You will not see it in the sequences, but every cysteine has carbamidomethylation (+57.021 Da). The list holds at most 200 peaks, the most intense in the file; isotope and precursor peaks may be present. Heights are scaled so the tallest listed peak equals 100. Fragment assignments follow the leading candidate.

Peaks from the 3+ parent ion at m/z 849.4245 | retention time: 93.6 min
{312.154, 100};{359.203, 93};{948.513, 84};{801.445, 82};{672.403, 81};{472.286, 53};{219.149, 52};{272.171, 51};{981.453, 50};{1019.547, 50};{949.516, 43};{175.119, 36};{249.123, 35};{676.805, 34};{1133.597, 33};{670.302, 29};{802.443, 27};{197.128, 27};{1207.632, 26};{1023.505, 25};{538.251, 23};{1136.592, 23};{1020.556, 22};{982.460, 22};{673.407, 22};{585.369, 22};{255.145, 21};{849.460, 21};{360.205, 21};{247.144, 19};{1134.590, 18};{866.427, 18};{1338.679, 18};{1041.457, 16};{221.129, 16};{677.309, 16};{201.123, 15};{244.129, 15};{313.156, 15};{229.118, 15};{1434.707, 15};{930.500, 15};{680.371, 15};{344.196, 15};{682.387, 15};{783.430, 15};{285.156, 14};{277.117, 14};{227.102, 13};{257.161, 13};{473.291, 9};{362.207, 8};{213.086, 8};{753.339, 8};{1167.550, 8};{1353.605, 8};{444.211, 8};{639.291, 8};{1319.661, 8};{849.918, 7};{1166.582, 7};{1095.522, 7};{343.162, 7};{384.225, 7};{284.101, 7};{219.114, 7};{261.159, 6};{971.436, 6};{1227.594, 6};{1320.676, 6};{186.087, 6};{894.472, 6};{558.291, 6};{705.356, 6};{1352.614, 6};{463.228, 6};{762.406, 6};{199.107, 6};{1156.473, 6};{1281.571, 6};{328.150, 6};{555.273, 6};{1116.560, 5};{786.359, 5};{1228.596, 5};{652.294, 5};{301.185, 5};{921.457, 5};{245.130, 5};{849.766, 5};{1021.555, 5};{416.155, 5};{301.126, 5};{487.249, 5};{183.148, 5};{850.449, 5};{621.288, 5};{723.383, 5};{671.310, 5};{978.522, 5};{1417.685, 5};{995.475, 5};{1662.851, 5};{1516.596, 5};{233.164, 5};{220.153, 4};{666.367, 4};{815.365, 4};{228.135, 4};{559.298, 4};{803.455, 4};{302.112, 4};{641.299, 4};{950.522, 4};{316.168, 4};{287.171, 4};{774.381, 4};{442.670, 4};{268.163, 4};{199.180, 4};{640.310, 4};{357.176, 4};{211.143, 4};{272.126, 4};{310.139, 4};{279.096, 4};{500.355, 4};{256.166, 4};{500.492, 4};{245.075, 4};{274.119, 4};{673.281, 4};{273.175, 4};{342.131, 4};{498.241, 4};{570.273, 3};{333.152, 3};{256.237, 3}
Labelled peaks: 175.119 (y1 +R), 272.171 (y2 +P), 359.203 (y3 +S), 472.286 (y4 +L), 585.369 (y5 +L), 672.403 (y6 +S), 801.445 (y7 +E), 948.513 (y8 +F), 1019.547 (y9 +A), 1133.597 (y10 +N), 1319.661 (y11 +W), 1434.707 (y12 +D), 247.144 (b2 +FV), 344.196 (b3 +P), 558.291 (b5 +VD), 1227.594 (b12), 255.145 (y2-NH3), 228.135 (y4-NH3++), 783.430 (y7-H2O), 930.500 (y8-H2O), 1116.560 (y10-NH3), 219.149 (a2), 186.087 (int(NA)), 197.128 (int(VP)), 199.107 (int(PE-CO)), 201.123 (int(SL)), 213.086 (int(DP)), 219.114 (int(AF)), 227.102 (int(PE)), 229.118 (int(LD)), 249.123 (int(FE-CO)), 274.119 (int(DW-CO)), 277.117 (int(FE)), 302.112 (int(DW)), 310.139 (int(PET-H2O)), 312.154 (int(PVD)), 328.150 (int(PET)), 342.131 (int(DPE)), 343.162 (int(GGLD)), 416.155 (int(DWN)), 538.251 (int(PVDPE)), 555.273 (int(PETGGL)), 220.153 (a2 M+1), 273.175 (y2 M+1), 313.156 (int(PVD) M+1), 360.205 (y3 M+1), 473.291 (y4 M+1), 559.298 (b5 M+1), 673.407 (y6 M+1), 802.443 (y7 M+1), 949.516 (y8 M+1), 950.522 (y8 M+2), 1020.556 (y9 M+1), 1021.555 (y9 M+2), 1228.596 (b12 M+1), 1320.676 (y11 M+1)
Peptide matches: {"FVPVDPETGGLDWNAFESLLSPR": "99%"}
Modifications: none
Formula: C117H172N28O36
Error: +1.1 ppm
Bond coverage: 15 of 22
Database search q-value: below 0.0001
Protein match: cysteine desulfurase (PTTT1_LOCUS52716, A0A8J9X7E9)
Organism: Phaeodactylum tricornutum
Measured neutral mass: 2545.252 Da
Residues whose order the peaks leave open: F1-V2, V4-D5, P6-L11

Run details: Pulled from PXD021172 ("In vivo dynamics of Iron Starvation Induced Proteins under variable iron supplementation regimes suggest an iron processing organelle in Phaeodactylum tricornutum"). organism=Phaeodactylum tricornutum. Experimental condition: material: cells. Proteolysis was carried out with trypsin. Instrument of acquisition: Q Exactive Plus.